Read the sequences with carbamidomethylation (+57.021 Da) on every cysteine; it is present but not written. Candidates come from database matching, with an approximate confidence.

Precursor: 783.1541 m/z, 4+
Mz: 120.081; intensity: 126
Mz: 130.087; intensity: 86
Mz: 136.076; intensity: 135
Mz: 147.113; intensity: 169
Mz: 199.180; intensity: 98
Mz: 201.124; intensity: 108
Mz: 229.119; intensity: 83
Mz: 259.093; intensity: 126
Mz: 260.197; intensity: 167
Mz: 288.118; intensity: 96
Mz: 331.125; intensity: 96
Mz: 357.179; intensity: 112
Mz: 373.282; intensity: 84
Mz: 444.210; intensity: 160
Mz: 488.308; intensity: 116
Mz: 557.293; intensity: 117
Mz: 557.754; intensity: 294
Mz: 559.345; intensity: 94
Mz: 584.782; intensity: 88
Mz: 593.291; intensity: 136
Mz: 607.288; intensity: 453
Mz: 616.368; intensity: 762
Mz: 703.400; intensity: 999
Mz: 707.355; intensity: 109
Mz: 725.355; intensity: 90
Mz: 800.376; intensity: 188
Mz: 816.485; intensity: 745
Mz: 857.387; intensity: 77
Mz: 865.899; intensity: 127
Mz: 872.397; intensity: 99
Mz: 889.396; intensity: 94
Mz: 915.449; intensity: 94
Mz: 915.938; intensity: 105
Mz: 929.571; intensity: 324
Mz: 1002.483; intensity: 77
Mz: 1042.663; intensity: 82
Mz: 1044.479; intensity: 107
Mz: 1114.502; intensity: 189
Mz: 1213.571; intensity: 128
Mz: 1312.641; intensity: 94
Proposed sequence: FPEHTIM(+15.99)AGNVVTGEMVEELILSGADIIK 99%
Modifications: oxidation on M7 | Formula: C138H225N33O45S2 | Theoretical neutral mass: 3128.5774 Da | Precursor error: +3.2 ppm | Intensity explained: 84% | Cleavages seen: 17 of 28 | Protein match: GMP reductase 1 (GMPR, P36959) | Location: 149-177 | Neutral mass: 3128.587 Da | Stretches of unproven order: F1-M7, A8-N10, G14-E15, V17-E19
Peak labels:
* 703.400 = y(7)
* 616.368 = y(6)
* 816.485 = y(8)
* 607.288 = b(11)++
* 929.571 = y(9)
* 557.754 = b(10)++
* 1114.502 = b(10)
* 800.376 = b(15)++
* 147.113 = y(1)
* 260.197 = y(2)
* 1213.571 = b(11)
* 865.899 = b(16)++
* 120.081 = imm(F)
* 259.093 = int EE
* 488.308 = y(4)
* 357.179 = int GADI
* 707.355 = b(13)++
* 201.124 = int VT
* 1044.479 = b(19)++
* 872.397 = b(7)
* 331.125 = int SGAD
* 288.118 = int TGE
* 1312.641 = b(12)
* 559.345 = y(5)
* 130.087 = y(1)-NH3
* 373.282 = y(3)
* 229.119 = int VE
* 1042.663 = y(10)
* 857.387 = b(16)-NH3++

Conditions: This one is from Homo sapiens. Cleavage enzyme: trypsin. Fragmentation was carried out by HCD.